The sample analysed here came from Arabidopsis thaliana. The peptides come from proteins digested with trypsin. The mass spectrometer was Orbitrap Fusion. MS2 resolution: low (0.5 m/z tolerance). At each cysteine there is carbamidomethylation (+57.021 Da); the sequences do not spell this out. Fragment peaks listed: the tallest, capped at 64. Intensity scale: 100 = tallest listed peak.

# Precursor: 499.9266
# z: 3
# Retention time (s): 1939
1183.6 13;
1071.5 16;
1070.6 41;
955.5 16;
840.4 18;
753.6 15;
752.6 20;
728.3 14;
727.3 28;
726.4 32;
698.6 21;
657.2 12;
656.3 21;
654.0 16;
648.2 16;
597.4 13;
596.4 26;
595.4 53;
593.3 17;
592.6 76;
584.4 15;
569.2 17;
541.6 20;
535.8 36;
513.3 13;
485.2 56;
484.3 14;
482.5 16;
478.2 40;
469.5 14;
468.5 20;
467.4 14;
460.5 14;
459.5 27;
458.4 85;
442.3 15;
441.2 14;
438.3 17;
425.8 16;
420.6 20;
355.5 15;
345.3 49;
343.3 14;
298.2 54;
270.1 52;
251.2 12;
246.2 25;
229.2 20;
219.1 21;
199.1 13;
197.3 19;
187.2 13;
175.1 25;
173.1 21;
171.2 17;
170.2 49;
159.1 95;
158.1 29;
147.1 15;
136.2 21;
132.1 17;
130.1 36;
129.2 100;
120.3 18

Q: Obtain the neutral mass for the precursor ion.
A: Take the m/z, subtract 1.00728, multiply what remains by 3, and you get 1496.758 Da.

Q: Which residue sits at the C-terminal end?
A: Arginine (R).

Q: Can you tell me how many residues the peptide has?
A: Its length is 12 residues.

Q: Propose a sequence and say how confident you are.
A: WKLDDNMHLVAR
Match probability: 99%

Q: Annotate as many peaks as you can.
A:
| m/z | ion |
|---|---|
| 159.1 | imm. W |
| 458.4 | y4 |
| 592.6 | y10++ |
| 298.2 | b2-NH3 or y5++ |
| 595.4 | y5 |
| 345.3 | y3 |
| 1070.6 | y9 |
| 478.2 | y8++ |
| 535.8 | y9++ |
| 726.4 | y6 |
| 158.1 | b2++ or y1-NH3 |
| 459.5 | y4 M+1 |
| 596.4 | y5 M+1 |
| 246.2 | y2 |
| 175.1 | y1 |
| 656.3 | y11++ |
| 173.1 | y3++ |
| 420.6 | y7++ |
| 840.4 | y7 |
| 438.3 | y11+++ |
| 1071.5 | y9 M+1 |
| 955.5 | y8 |
| 1183.6 | y10 |

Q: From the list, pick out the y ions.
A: y1, y2, y3, y4, y5, y6, y7, y8, y9, y10 and y11.

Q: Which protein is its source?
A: Eukaryotic translation initiation factor 3 subunit D (TIF3D1, P56820), residues 384 to 395; it is shared, with other genes numbering 2.

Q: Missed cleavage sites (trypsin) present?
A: Missed cleavage count: 1; located after K2.